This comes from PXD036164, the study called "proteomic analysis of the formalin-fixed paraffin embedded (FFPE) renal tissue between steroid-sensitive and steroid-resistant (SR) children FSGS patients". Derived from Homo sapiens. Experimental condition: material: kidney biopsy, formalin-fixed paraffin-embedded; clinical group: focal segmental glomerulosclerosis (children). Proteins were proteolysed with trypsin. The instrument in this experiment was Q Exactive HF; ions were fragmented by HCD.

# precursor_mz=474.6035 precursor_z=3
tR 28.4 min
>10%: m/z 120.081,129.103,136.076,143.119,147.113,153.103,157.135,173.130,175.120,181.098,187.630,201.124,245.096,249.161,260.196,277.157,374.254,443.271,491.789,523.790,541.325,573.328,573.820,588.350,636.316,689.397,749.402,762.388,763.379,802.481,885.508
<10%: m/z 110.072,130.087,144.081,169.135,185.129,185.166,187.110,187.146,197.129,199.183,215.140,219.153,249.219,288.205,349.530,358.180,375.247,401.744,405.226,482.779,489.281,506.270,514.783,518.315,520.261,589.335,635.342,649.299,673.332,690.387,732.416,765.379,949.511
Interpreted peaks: Y immonium 136.076, int VP-CO 169.135, int TV-CO 173.130, y1 175.120, int LT-CO 187.146, y3++ 187.630, int VP 197.129, int TV 201.124, int LT 215.140, int PM(+15.99) 245.096, a2 249.161, b2 277.157, y9+++ 349.530, int PM(+15.99)L 358.180, y3 374.254, y7++ 401.744, y4 489.281, y9-CH4SO++ 491.789, y9-H2O++ 514.783, y9++ 523.790, y10-CH4SO++ 541.325, y10++ 573.328, y5 588.350, y6 689.397, y7 802.481, y8 949.511
Proposed peptide: YIVPM(+15.99)LTVDGK(+14.02)R, 80% or YIVP(+15.99)MLTVDGK(+14.02)R, 5%
Positional isomers that this scan does not fully resolve.
Source protein: Aldo-keto reductase family 1 member A1 (AKR1A1, P14550) | Protein positions: 298-309 | Species: Homo sapiens | Neutral mass: 1420.789 Da